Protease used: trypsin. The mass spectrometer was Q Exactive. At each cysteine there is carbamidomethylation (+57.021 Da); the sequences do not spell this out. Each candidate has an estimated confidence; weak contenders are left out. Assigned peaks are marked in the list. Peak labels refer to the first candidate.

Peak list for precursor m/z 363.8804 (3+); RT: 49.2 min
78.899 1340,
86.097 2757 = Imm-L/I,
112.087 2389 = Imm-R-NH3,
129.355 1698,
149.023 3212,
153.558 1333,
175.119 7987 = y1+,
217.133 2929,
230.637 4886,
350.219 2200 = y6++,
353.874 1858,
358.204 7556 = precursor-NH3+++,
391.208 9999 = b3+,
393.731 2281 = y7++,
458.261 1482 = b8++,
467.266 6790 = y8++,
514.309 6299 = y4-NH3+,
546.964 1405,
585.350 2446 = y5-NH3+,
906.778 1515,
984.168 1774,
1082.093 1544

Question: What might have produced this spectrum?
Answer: RFSPASLRR
Probability: 0.98

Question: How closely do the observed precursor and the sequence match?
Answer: Calculated m/z 363.8807 implies an error of -0.9 ppm.

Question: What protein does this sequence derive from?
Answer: Uncharacterized protein (C3747_136g108, A0A2V2W9E3, Trypanosoma cruzi), residues 950 to 958 (not unique: other genes encoding it, 3).

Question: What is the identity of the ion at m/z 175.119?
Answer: m/z 175.119 = y1+; the last residue (R), charge 1+.

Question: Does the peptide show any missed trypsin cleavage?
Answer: The count is 2, after R1 and R8.